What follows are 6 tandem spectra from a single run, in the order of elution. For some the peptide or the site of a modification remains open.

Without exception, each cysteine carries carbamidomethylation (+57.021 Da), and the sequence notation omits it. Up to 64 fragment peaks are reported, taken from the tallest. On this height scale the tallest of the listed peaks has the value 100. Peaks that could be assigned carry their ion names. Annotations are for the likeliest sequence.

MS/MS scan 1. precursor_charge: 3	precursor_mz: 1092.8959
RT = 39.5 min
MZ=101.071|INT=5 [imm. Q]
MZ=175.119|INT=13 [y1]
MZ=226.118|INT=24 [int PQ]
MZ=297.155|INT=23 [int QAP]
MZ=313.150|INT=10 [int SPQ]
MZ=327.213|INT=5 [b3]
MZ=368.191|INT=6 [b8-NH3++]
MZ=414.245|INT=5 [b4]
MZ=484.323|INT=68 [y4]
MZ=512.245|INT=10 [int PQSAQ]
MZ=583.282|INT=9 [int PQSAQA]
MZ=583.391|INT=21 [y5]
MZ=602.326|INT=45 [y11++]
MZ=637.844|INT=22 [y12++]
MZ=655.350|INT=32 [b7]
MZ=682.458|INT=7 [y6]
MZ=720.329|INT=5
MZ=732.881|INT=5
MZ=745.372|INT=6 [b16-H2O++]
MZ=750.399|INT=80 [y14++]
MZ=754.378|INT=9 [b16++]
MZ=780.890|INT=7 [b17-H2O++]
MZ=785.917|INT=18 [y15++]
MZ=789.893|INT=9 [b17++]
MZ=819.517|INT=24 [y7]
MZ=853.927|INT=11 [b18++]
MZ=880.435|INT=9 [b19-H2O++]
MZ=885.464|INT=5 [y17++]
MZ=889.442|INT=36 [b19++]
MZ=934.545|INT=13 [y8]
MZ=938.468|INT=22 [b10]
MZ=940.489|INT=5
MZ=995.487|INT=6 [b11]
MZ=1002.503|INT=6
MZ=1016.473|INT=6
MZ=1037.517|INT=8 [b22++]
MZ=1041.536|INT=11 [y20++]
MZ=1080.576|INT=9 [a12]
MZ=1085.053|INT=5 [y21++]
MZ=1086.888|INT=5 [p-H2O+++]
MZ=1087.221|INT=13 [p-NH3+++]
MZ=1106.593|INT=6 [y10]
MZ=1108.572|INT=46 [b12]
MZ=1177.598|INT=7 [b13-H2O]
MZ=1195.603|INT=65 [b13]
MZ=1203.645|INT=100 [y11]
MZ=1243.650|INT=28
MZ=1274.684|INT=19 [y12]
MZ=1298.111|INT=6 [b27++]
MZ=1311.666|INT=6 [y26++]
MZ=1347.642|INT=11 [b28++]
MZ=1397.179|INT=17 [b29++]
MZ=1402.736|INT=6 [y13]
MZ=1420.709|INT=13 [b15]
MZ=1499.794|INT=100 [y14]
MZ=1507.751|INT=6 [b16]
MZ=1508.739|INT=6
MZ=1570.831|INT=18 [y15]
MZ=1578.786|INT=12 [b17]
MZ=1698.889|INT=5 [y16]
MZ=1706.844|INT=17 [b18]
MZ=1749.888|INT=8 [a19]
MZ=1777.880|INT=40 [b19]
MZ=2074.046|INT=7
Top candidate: RVASGPSPGEGISPQSAQAPQAPGDN[+0.9840]HVVPVLR
Confidence in the match: 99%
Precursor neutral mass: 3275.666 Da

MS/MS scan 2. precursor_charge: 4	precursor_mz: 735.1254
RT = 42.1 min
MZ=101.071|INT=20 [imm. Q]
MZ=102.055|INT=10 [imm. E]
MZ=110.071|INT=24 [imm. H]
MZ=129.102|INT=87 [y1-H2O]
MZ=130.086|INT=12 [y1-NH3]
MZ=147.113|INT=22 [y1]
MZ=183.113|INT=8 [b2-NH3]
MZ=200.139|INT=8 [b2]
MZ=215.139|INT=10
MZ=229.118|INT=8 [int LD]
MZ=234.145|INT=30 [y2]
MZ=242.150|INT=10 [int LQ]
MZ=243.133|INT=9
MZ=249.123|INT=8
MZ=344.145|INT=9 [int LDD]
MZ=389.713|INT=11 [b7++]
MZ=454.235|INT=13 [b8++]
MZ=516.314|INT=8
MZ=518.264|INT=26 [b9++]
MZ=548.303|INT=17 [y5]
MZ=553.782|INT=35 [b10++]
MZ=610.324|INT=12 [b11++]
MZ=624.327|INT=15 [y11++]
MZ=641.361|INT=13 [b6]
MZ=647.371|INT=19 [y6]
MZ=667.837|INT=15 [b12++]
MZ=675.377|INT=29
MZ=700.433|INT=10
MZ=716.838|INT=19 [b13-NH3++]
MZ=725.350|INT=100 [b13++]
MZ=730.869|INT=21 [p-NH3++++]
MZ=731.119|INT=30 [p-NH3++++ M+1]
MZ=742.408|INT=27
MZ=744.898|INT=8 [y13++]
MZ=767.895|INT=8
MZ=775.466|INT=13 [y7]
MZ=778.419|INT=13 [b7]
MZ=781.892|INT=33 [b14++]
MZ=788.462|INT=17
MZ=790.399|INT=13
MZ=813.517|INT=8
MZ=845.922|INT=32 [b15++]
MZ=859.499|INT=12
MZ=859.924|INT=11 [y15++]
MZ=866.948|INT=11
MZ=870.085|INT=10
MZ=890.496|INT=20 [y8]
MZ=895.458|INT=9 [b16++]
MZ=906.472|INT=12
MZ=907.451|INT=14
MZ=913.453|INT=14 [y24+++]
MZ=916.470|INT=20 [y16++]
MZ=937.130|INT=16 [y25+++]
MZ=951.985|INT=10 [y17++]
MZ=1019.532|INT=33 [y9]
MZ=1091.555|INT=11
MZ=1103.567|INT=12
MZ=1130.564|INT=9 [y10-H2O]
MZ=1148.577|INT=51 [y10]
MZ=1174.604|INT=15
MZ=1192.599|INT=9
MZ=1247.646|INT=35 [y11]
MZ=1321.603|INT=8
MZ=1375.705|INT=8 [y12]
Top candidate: KALQEAHQ[+0.9840]QALDDLQVEEDKVNSLSK
Confidence in the match: 65%
Other candidates: KALQEAHQQ[+0.9840]ALDDLQVEEDKVNSLSK (30%)
The peaks do not settle the modification site.
Precursor neutral mass: 2936.472 Da

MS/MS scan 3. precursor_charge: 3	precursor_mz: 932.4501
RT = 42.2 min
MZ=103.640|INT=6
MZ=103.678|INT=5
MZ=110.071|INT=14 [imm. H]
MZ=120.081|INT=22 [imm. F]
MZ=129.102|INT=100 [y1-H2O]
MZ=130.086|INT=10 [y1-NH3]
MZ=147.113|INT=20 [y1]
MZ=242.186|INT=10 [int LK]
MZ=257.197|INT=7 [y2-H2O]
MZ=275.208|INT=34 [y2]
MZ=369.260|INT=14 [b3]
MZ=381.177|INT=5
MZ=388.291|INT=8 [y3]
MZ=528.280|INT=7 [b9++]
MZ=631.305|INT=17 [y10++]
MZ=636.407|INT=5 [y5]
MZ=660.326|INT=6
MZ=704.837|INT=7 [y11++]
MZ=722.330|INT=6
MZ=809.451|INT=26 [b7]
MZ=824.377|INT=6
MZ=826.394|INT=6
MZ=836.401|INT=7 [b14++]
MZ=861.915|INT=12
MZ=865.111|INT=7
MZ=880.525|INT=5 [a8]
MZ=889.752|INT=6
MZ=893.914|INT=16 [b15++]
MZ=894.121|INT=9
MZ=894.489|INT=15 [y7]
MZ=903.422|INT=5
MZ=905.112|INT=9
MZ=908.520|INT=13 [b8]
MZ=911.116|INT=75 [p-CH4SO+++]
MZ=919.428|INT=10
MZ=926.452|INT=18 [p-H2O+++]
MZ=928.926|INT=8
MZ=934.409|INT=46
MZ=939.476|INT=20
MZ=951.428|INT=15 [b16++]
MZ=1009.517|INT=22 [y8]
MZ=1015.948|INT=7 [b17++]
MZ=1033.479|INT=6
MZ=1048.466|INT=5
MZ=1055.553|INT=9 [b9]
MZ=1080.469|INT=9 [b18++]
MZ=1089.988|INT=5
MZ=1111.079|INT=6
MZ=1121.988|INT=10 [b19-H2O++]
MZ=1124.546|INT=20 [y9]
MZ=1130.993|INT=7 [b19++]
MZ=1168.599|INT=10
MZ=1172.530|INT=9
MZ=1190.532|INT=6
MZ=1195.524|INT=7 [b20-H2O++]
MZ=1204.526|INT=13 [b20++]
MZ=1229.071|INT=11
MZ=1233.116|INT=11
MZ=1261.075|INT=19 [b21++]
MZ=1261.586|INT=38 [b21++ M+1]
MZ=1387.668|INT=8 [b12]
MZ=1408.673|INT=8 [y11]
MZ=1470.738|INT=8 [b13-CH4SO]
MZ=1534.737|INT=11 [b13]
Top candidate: LVRPEVDVM[+15.9949]CTAFHDN[+0.9840]EETFLKK
Confidence in the match: 99%
Precursor neutral mass: 2794.328 Da

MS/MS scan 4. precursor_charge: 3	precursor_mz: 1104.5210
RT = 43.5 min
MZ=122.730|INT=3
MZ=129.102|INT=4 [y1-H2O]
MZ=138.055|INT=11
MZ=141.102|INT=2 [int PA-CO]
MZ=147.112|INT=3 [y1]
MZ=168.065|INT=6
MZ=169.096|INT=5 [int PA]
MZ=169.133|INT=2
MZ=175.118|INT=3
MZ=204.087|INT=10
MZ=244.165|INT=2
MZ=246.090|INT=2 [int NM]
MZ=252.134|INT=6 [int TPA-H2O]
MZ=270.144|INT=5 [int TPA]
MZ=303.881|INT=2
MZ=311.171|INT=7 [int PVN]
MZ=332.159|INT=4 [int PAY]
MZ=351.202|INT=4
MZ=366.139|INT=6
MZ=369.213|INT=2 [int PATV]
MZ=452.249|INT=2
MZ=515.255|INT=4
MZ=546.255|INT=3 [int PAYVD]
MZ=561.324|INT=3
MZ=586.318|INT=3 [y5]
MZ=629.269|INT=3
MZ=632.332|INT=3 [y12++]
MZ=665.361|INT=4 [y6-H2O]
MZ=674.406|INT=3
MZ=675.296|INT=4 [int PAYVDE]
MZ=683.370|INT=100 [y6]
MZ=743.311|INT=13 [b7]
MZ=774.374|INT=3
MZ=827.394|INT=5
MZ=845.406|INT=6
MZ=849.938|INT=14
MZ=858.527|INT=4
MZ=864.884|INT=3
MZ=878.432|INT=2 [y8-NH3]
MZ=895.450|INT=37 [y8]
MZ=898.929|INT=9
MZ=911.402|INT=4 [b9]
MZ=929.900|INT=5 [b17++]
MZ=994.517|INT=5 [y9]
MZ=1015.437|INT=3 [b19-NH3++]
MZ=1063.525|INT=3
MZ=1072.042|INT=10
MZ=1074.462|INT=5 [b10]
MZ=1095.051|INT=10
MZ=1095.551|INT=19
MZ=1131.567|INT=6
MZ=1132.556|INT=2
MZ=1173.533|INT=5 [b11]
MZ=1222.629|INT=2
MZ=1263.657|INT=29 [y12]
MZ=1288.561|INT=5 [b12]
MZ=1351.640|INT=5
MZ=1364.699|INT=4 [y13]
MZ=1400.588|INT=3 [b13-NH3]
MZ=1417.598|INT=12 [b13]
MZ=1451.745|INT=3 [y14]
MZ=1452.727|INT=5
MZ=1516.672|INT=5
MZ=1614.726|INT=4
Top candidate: NKCGPGEPAYVDEPVNMSTPATVPDPPENVK isolated at M+2
Confidence in the match: 98%
Precursor neutral mass: 3310.541 Da (M+2 peak)

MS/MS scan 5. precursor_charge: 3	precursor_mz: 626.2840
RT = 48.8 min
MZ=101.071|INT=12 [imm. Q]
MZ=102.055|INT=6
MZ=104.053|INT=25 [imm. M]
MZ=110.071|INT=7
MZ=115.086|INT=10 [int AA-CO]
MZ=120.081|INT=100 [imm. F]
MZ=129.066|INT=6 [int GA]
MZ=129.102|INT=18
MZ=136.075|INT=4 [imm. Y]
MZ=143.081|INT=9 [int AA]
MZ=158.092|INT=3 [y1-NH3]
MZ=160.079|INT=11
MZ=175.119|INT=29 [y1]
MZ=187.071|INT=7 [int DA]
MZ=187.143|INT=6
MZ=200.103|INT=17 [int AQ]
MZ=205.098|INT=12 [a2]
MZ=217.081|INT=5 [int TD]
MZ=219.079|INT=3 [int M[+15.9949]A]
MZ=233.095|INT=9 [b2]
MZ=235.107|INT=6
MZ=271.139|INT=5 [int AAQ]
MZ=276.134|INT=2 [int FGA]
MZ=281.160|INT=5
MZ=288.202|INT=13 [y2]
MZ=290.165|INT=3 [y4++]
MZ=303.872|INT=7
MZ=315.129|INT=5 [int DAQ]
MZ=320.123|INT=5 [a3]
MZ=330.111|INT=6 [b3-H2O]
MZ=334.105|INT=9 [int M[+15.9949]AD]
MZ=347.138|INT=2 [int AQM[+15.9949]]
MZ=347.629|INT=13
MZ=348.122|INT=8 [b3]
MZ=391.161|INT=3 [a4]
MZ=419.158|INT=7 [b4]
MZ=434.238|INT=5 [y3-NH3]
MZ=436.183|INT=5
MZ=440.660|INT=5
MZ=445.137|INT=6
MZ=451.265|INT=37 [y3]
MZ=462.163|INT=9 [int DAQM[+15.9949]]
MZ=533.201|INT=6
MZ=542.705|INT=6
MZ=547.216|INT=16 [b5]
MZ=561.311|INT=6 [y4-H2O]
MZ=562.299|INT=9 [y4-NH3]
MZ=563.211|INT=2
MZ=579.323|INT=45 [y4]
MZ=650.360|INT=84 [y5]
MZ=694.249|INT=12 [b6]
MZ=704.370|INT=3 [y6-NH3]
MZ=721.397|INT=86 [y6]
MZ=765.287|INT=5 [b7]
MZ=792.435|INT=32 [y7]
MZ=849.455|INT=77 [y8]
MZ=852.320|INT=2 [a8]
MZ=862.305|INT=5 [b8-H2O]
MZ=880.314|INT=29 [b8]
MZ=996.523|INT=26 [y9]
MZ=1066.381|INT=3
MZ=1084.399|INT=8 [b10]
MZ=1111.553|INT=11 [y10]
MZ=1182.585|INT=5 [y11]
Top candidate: MTDAQM[+15.9949]ADFGAAAQYLR isolated at M+1
Confidence in the match: 99%
Precursor neutral mass: 1875.830 Da (M+1 peak)

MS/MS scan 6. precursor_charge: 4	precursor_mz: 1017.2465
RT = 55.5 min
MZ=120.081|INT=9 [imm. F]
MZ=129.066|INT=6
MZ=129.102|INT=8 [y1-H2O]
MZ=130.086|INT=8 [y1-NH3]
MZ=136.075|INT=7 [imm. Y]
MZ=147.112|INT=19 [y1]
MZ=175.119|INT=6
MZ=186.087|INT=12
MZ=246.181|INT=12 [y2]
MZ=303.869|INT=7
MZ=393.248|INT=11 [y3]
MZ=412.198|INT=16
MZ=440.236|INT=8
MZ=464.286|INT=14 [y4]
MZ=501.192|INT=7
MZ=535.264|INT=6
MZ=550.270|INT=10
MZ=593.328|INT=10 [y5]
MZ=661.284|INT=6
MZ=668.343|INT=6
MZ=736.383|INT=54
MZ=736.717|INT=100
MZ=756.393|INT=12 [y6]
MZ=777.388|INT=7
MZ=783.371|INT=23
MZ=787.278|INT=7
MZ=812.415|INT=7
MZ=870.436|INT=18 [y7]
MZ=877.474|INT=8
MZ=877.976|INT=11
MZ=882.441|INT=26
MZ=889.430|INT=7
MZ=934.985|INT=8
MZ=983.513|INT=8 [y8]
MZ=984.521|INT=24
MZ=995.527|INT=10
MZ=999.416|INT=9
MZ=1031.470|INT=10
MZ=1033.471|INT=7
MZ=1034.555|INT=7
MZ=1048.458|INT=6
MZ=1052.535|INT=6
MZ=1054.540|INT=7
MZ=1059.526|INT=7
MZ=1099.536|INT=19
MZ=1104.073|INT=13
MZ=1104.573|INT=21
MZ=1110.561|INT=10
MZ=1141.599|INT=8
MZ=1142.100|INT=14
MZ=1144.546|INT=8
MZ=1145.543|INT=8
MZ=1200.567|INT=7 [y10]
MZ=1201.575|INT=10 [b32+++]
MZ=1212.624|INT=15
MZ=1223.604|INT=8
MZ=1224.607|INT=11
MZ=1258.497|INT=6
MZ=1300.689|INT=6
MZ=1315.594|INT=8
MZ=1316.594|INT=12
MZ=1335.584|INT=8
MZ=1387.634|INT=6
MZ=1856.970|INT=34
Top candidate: HVLATLGERLTEDEVEKLMAGQEDSNGCINYEAFVK
Confidence in the match: 90%
Precursor neutral mass: 4064.957 Da

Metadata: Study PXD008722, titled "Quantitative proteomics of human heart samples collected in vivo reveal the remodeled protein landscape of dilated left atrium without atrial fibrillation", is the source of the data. The biological material was derived from Homo sapiens. The sample: material: right atrium biopsy; clinical group: mitral valve regurgitation; fraction: 11. The peptides result from digestion with trypsin. Mass spectrometer Q Exactive, fragmentation HCD.